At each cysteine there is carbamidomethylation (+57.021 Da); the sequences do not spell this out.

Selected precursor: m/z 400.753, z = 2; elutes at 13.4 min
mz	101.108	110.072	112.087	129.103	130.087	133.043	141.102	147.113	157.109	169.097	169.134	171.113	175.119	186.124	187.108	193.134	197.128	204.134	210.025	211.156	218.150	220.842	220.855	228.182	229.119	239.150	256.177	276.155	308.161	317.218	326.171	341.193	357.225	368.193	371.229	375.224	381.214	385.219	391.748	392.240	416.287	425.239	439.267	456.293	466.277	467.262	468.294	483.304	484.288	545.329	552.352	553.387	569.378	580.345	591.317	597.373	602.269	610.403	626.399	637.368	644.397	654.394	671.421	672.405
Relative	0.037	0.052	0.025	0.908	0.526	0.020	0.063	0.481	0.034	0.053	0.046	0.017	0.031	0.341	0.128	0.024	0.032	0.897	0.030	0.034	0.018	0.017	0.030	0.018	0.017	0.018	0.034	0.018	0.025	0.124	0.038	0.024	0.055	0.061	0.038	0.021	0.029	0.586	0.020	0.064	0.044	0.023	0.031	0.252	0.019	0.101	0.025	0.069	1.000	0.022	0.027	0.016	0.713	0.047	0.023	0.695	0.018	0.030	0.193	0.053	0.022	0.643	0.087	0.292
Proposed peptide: RVEVLGK - low; alternatively RVEVIGK - low
Fragment annotation, assuming the first:
- 101.108: K immonium
- 112.087: R-NH3 immonium
- 129.103: y1-H2O
- 130.087: y1-NH3
- 147.113: y1
- 171.113: internal-LG
- 186.124: y2-H2O
- 187.108: y2-NH3
- 204.134: y2
- 228.182: a2
- 229.119: internal-VE
- 239.150: b2-NH3
- 256.177: b2
- 317.218: y3
- 357.225: a3
- 368.193: b3-NH3
- 385.219: b3
- 391.748: p-H2O^2
- 392.240: p-NH3^2
- 416.287: y4
- 456.293: a4
- 466.277: b4-H2O
- 467.262: b4-NH3
- 484.288: b4
- 545.329: y5
- 569.378: a5
- 580.345: b5-NH3
- 597.373: b5
- 626.399: a6
- 637.368: b6-NH3
- 644.397: y6
- 654.394: b6

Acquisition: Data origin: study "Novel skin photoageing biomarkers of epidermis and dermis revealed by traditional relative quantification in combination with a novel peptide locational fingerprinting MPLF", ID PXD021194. Sample source (organism): Homo sapiens. Digestion: trypsin. Acquisition was done on Q Exactive.